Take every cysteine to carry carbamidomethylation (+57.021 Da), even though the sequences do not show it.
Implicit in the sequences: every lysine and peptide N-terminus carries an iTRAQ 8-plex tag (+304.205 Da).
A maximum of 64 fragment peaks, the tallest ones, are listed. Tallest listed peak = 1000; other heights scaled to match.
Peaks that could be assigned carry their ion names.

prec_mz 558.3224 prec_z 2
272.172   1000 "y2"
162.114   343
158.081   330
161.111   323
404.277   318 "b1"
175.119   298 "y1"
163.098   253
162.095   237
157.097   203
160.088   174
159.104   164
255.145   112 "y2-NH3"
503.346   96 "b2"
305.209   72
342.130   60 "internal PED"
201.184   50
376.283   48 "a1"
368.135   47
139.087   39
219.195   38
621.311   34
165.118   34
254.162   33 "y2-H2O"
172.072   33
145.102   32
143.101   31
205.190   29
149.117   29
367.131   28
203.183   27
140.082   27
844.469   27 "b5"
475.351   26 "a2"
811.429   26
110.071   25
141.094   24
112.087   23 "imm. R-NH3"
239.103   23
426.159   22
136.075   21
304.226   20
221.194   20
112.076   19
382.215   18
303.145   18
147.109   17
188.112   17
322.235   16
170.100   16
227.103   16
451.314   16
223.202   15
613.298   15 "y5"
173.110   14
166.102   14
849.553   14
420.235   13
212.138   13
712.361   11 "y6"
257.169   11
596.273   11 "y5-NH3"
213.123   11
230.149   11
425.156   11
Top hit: VVPEDPR [90%]
Theoretical neutral mass: 1114.6289 Da | Error: +1.2 ppm | Backbone bonds with an ion: 4 of 6 | Source protein: magnesium chelatase (CHLH, B5Y3F4) | Protein positions: 16-22 | Taxon: Phaeodactylum tricornutum | Neutral mass: 1114.630 Da

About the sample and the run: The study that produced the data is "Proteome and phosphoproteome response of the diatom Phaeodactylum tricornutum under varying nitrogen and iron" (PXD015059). The sample was sourced from Phaeodactylum tricornutum. The sample: material: cells. Digestion of the proteins employed trypsin. The instrument was LTQ Orbitrap Velos.